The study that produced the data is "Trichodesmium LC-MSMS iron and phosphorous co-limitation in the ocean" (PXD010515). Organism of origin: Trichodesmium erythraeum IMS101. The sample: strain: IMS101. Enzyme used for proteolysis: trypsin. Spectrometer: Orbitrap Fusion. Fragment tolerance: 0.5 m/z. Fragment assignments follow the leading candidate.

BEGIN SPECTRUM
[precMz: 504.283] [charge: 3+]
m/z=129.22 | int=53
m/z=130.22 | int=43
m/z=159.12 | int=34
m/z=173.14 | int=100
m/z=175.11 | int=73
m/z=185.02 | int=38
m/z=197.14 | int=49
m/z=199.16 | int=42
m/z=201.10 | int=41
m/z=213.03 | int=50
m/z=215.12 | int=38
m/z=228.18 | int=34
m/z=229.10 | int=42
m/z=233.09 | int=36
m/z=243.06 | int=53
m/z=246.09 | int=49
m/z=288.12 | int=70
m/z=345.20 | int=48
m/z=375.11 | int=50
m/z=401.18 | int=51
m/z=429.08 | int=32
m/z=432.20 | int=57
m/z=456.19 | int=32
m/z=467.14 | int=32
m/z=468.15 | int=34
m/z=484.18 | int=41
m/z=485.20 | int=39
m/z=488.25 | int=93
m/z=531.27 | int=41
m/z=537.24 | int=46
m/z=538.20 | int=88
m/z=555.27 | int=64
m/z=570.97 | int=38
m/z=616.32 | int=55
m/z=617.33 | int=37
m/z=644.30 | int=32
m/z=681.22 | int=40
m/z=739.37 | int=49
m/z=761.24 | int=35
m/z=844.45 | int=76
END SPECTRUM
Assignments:
mz,ion
175.11,y1
246.09,y2
375.11,y3
616.32,y5
484.18,b4
555.27,b5
537.24,b5-H2O
Leading candidate: QINQAINLIQEAR
Confidence in the match: 0.99
Other possibilities: none found
Chemical formula: C64H111N21O21 | Calculated mass: 1509.8263 Da | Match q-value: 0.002 | Order not shown by the fragments: Q1-Q4, I6-L8, I9-Q10